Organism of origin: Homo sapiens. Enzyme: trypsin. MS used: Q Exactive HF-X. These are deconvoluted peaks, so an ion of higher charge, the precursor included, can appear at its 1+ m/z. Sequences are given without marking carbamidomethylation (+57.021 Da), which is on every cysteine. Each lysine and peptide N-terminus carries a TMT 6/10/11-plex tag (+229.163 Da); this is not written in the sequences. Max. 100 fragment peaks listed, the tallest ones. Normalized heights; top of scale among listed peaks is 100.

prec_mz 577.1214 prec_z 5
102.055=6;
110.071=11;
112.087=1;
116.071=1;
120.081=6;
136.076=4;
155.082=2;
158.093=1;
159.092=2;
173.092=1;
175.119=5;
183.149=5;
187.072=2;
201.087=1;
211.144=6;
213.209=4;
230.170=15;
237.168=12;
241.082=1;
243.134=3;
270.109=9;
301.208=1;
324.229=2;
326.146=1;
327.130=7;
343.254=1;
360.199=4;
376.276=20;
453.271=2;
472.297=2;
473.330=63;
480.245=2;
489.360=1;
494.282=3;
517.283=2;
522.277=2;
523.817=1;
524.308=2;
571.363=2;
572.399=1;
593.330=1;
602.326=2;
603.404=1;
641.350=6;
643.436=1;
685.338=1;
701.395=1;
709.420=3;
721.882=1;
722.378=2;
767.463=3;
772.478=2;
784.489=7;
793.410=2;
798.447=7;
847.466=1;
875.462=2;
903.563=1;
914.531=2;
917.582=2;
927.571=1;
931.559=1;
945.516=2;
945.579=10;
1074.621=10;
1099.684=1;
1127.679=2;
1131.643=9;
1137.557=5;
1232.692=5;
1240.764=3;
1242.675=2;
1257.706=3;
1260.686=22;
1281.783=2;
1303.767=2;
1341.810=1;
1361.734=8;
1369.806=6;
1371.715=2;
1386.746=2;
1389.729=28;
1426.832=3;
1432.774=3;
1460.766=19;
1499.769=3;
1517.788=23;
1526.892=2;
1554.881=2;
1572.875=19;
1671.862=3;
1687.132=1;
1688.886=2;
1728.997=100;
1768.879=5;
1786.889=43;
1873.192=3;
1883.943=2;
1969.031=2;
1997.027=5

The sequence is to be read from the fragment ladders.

The precursor at m/z 577.1214, charge 5+, has a neutral mass of 2880.571 Da.

y series read C-terminus first; origin at water plus a proton (19.018):
y1 376.276: +357.258 = K(+229.16)
y2 473.330: +97.054 = P
y3 572.399: +99.069 = V
y4 643.436: +71.037 = A
y5 772.478: +129.042 = E
From the last y ion to the intact peptide (MH+): 2109.10 = a stretch that the mass alone does not identify

Take a proton (1.007) as the start and read the b series from the N-terminus:
b1 301.208: +300.201 = A with the terminal +229.16
b3 517.283: +216.075 = a gap (could be D + T, or E + S, in either order)
b5 945.579: +428.296 = a gap (could be A + K(+229.16), in either order)
b6 1074.621: +129.042 = E
b7 1131.643: +57.022 = G
b8 1260.686: +129.043 = E
b9 1389.729: +129.043 = E
b10 1460.766: +71.037 = A
b11 1517.788: +57.022 = G
b13 1671.862: +154.074 = a gap (could be G + P, in either order)
b14 1786.889: +115.027 = D
b15 1883.943: +97.054 = P
b16 1997.027: +113.084 = L/I

Across the two ladders, b 1997.027 to the complement of y 772.478: 113.08 = L/I

Result: A[216.075 Da][428.296 Da]EGEEAG[154.074 Da]DPLLEAVPK, incomplete where a mass is shown. Mass does not tell L from I, so L stands for either.

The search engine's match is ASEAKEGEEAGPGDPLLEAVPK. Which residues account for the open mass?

Gap 216.075 -> SE (216.075)
Gap 428.296 -> AK(tmt) (428.295)
Gap 154.074 -> PG (154.074)
Calculated mass 2880.569 Da; observed 2880.571 Da.

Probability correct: 0.99
Identified fragments: E immonium (102.055); GP internal (155.082); EA-CO internal (173.092); PL-CO internal (183.149); EG internal (187.072); EA internal (201.087); PL internal (211.144); whole tag (230.170); y2++ (237.168); LE internal (243.134); PGD internal (270.109); b1 (301.208); PLL internal (324.229); GPGD internal (327.130); y1 (376.276); PLLE internal (453.271); y2 (473.330); PGDPL internal (480.245); b3 (517.283); PLLEA internal (524.308); y3 (572.399); PGDPLL internal (593.330); y4 (643.436); b10-H2O++ (721.882); b10-NH3++ (722.378); y5 (772.478); a5 (917.582); b5-H2O (927.571); b5 (945.579); b6 (1074.621); b7 (1131.643); a8 (1232.692); b8-H2O (1242.675); b8 (1260.686); a9 (1361.734); b9-H2O (1371.715); b9 (1389.729); a10 (1432.774); b10 (1460.766); b11-H2O (1499.769); b11 (1517.788); b13 (1671.862); b14-H2O (1768.879); b14 (1786.889); b15 (1883.943); a16 (1969.031); b16 (1997.027)